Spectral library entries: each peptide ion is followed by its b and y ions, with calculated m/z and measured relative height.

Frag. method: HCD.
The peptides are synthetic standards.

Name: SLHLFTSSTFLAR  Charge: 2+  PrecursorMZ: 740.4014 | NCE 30
1029.536 ... 1.00 "y9"
338.182 ... 0.83 "b3"
640.343 ... 0.58 "y11++"
1142.620 ... 0.54 "y10"
882.468 ... 0.43 "y8"
451.266 ... 0.30 "b4"
781.420 ... 0.17 "y7"
598.335 ... 0.11 "b5"
694.388 ... 0.07 "y6"
175.119 ... 0.06 "y1"
699.382 ... 0.04 "b6"
1279.679 ... 0.04 "y11"
246.156 ... 0.02 "y2"
359.240 ... 0.02 "y3"
506.309 ... 0.02 "y4"
607.356 ... 0.02 "y5"
696.885 ... 0.01 "y12++"

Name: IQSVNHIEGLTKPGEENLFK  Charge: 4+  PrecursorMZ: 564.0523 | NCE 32
933.468 ... 1.00 "y8"
671.353 ... 0.71 "y18+++"
467.237 ... 0.53 "y8++"
242.150 ... 0.25 "b2"
731.383 ... 0.23 "y13++"
147.113 ... 0.17 "y1"
531.285 ... 0.16 "y9++"
609.320 ... 0.14 "y16+++"
294.181 ... 0.13 "y2"
666.862 ... 0.11 "y12++"
714.039 ... 0.11 "y19+++"
787.925 ... 0.11 "y14++"
836.415 ... 0.11 "y7"
703.032 ... 0.09 "b19+++"
679.352 ... 0.07 "b6"
856.454 ... 0.07 "y15++"
913.476 ... 0.07 "y16++"
642.342 ... 0.06 "y17+++"
1061.563 ... 0.06 "y9"
571.305 ... 0.05 "y15+++"
650.351 ... 0.05 "y5"
340.180 ... 0.04 "b6++"
581.809 ... 0.04 "y10++"
978.500 ... 0.03 "b9"
329.182 ... 0.02 "b3"
407.265 ... 0.02 "y3"
923.968 ... 0.02 "b17++"
980.510 ... 0.02 "b18++"
1162.610 ... 0.02 "y10"
963.010 ... 0.01 "y17++"
1006.526 ... 0.01 "y18++"
1461.758 ... 0.01 "y13"

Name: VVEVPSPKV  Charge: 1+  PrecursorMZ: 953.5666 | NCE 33
527.319 ... 1.00 "y5"
343.234 ... 0.99 "y3"
328.187 ... 0.70 "b3"
199.144 ... 0.34 "b2"
626.387 ... 0.18 "y6"
430.266 ... 0.15 "y4"
427.255 ... 0.10 "b4"
246.181 ... 0.08 "y2"
755.430 ... 0.05 "y7"
854.498 ... 0.05 "y8"
524.308 ... 0.03 "b5"

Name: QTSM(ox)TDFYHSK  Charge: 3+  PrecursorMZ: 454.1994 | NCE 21
449.209 ... 1.00 "y7++"
566.242 ... 0.87 "y9++"
681.336 ... 0.69 "y5"
341.171 ... 0.50 "y5++"
534.267 ... 0.44 "y4"
522.726 ... 0.37 "y8++"
398.685 ... 0.34 "y6++"
371.204 ... 0.24 "y3"
234.145 ... 0.21 "y2"
147.113 ... 0.18 "y1"
616.766 ... 0.16 "y10++"
897.410 ... 0.15 "y7"
796.362 ... 0.13 "y6"
607.743 ... 0.11 "b10++"
230.114 ... 0.09 "b2"
267.637 ... 0.06 "y4++"

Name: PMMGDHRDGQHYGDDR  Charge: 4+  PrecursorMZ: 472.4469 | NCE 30
452.533 ... 1.00 "y11+++"
290.146 ... 0.71 "y2"
625.258 ... 0.55 "y5"
462.194 ... 0.54 "y4"
553.562 ... 0.43 "y14+++"
597.242 ... 0.35 "y15+++"
175.119 ... 0.31 "y1"
229.101 ... 0.29 "b2"
764.320 ... 0.25 "y13++"
532.189 ... 0.23 "b5"
678.295 ... 0.23 "y11++"
381.662 ... 0.17 "y6++"
509.882 ... 0.15 "y13+++"
829.840 ... 0.13 "y14++"
563.232 ... 0.10 "b10++"
762.317 ... 0.10 "y6"
360.141 ... 0.03 "b3"
474.202 ... 0.03 "y8++"

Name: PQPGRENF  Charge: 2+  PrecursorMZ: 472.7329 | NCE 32
719.347 ... 1.00 "y6"
226.119 ... 0.23 "b2"
360.177 ... 0.04 "y6++"
847.406 ... 0.04 "y7"
622.294 ... 0.03 "y5"
166.086 ... 0.02 "y1"

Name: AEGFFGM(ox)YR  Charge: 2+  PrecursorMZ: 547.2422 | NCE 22
689.308 ... 1.00 "y5"
893.397 ... 0.95 "y7"
201.087 ... 0.82 "b2"
542.239 ... 0.73 "y4"
258.108 ... 0.31 "b3"
405.177 ... 0.26 "b4"
447.202 ... 0.25 "y7++"
836.376 ... 0.14 "y6"
345.157 ... 0.11 "y5++"
511.724 ... 0.10 "y8++"
552.245 ... 0.10 "b5"
418.692 ... 0.08 "y6++"
338.182 ... 0.06 "y2"
485.218 ... 0.04 "y3"
175.119 ... 0.03 "y1"
756.302 ... 0.01 "b7"

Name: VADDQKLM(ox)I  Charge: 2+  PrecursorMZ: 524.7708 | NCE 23
878.429 ... 1.00 "y7"
171.113 ... 0.52 "b2"
459.223 ... 0.30 "b8++"
949.466 ... 0.30 "y8"
132.102 ... 0.27 "y1"
763.402 ... 0.15 "y6"
475.237 ... 0.11 "y8++"
279.137 ... 0.10 "y2"
286.140 ... 0.10 "b3"
770.404 ... 0.09 "b7"
401.167 ... 0.08 "b4"
648.375 ... 0.08 "y5"
520.316 ... 0.07 "y4"
439.718 ... 0.06 "y7++"
529.225 ... 0.04 "b5"
657.320 ... 0.03 "b6"